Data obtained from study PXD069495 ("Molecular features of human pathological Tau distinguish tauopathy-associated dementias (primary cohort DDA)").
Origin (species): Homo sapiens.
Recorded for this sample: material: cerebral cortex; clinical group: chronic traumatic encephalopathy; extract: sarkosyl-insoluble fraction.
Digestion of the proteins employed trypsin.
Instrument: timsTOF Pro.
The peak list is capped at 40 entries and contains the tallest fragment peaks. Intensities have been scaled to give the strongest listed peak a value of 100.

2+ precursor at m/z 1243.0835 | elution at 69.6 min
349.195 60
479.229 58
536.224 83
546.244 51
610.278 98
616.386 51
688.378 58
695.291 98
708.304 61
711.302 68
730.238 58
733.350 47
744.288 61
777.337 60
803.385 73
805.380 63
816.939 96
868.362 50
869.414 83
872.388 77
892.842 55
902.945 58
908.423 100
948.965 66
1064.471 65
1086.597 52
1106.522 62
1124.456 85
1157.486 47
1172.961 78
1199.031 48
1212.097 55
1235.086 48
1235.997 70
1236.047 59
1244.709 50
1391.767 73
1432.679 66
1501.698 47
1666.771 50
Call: TC[Propionamide]M[Oxidation]IATISPGMASC[Propionamide]ENTLNTLR
Confidence: 60%
Lower-ranked matches: -
Identified fragments: 536.224 b4 | 616.386 y5 | 708.304 b6 | 803.385 b7-H2O | 908.423 b8